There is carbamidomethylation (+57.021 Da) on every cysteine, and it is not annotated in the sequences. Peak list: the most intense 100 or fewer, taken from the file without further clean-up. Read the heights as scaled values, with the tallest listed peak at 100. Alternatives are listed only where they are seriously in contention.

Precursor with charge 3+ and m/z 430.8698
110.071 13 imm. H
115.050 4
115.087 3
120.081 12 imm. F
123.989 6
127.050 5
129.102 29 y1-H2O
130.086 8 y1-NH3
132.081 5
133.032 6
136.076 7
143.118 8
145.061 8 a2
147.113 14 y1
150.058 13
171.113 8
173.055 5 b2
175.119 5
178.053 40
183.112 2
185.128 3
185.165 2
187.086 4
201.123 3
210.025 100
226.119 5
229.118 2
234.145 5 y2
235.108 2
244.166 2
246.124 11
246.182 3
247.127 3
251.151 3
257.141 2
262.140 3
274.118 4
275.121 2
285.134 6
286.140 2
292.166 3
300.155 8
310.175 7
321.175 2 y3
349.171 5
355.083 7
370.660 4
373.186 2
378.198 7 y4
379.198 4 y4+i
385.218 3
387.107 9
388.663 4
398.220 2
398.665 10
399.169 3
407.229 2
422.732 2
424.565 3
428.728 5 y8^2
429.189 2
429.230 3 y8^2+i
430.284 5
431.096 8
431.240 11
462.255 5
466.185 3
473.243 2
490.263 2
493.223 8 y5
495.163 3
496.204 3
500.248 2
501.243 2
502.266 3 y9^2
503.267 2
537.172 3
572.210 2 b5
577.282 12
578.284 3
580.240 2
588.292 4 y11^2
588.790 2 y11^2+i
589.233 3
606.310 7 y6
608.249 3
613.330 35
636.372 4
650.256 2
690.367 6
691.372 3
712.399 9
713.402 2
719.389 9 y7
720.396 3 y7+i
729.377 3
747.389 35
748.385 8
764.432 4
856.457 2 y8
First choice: DGDFHLLDGSSK (99%)
Chemical formula: C55H83N15O21
Explained intensity: 22%
Cleavages seen: 11 of 11
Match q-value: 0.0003
Measured neutral mass: 1289.588 Da
Residues whose order the peaks leave open: none

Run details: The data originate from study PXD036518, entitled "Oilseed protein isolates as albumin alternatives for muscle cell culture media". Protease for the digest: trypsin. Acquired on Orbitrap Exploris 480 with HCD.